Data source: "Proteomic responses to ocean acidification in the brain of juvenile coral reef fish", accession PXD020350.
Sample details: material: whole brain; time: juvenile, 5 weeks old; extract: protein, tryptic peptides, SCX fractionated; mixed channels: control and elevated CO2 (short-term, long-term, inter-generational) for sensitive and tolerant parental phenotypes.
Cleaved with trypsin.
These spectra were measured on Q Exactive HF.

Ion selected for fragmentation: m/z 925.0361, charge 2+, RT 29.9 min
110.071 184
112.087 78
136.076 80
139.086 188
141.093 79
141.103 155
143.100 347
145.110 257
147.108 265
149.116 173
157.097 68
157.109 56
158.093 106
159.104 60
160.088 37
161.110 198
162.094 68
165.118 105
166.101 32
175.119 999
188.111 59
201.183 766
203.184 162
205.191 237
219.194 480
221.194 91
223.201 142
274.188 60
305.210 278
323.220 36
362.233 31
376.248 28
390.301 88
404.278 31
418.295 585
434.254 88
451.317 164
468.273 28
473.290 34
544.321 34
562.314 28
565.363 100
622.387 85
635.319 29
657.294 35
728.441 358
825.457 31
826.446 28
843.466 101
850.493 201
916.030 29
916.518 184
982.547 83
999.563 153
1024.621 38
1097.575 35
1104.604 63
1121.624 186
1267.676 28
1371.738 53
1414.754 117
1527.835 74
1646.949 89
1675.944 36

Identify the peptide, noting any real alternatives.
[iTRAQ8plex]-IFGIDRDAIAQAVR - almost certain, 99%

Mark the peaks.
112.09 imm(R-NH3), 157.11 y1-H2O, 158.09 y1-NH3, 175.12 y1, 274.19 y2, 305.21 cleaved tag, 390.30 a1, 418.30 b1, 544.32 y5, 565.36 b2, 622.39 b3, 728.44 y7, 825.46 y8-H2O, 826.45 y8-NH3, 843.47 y8, 850.49 b5, 916.03 precursor-H2O(2+), 916.52 precursor-NH3(2+), 982.55 y9-NH3, 999.56 y9, 1097.58 y10-NH3, 1104.60 b7-NH3, 1121.62 b7, 1267.68 y12-NH3, 1414.75 y13-NH3

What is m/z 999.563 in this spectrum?
The peak at m/z 999.563 belongs to y9, i.e. the last 9 residues (RDAIAQAVR), charge 1+.

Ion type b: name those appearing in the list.
b1, b2, b3, b5 and b7.